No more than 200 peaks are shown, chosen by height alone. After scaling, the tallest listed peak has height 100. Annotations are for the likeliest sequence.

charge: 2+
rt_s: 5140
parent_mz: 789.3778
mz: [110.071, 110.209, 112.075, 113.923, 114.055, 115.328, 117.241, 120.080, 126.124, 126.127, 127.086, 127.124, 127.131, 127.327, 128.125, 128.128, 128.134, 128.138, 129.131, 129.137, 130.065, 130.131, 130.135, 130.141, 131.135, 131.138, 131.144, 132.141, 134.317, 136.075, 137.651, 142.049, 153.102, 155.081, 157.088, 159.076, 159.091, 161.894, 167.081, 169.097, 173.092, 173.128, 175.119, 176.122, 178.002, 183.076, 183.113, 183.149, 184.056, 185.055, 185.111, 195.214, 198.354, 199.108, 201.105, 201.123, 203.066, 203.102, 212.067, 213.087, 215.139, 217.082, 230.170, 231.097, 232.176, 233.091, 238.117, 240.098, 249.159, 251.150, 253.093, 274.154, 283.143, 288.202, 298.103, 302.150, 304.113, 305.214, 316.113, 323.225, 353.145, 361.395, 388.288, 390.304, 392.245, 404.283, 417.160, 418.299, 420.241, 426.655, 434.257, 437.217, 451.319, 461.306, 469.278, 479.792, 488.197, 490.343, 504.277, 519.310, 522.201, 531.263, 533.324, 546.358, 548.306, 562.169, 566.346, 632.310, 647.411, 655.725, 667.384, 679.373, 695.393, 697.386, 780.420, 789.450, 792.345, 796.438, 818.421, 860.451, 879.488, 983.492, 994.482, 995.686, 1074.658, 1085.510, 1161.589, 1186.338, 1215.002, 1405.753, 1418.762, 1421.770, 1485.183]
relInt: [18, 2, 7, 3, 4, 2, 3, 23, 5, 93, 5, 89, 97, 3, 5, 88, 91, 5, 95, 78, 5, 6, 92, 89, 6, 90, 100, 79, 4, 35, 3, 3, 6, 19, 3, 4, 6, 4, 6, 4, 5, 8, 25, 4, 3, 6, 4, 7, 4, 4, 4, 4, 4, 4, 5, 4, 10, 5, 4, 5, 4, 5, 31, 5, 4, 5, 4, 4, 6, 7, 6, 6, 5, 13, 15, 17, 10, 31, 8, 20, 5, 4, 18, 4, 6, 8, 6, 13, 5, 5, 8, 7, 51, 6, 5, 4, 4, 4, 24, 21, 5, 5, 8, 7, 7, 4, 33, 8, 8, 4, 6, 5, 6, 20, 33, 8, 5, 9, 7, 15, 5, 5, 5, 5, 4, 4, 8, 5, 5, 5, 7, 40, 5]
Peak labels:
ion	m/z
y1 +K[TMTpro]	451.319
y2 +D	566.346
y3 +M	697.386
y4 +Y	860.451
y7 +PGF	1161.589
b1 +[Acetyl]-A	114.055
b3 +SD	316.113
b4 +T	417.160
y3-H2O	679.373
b2-H2O	183.076
b3-H2O	298.103
a2	173.092
int. PGF	302.150
int. SDT	304.113
Imm-F	120.080
Imm-Y	136.075
intact tag	305.214
reporter	126.124
reporter	126.127
reporter	127.124
reporter	127.131
reporter	128.125
reporter	128.128
reporter	128.134
reporter	128.138
reporter	129.131
reporter	129.137
reporter	130.131
reporter	130.135
reporter	130.141
reporter	131.135
reporter	131.138
reporter	131.144
reporter	132.141
Sequence: [Acetyl]-ASDTPGFYMDK[TMTpro]
Conf.: 99%
Mods: acetylation on the N-terminus and a TMTpro tag on K11
Formula: C64[13C]7H105N13[15N]2O23S
Share of listed intensity explained: 66%
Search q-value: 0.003
Protein: Interferon-induced, double-stranded RNA-activated protein kinase (Eif2ak2, Q03963)
Position in protein: 2-12
Neutral mass: 1576.741 Da

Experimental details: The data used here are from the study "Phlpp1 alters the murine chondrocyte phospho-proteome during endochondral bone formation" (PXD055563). Origin (species): Mus musculus. Sample details: material: chondrocytes; extract: total protein (unenriched); fraction: 06. Cleavage enzyme: trypsin. MS/MS acquired on Orbitrap Fusion Lumos.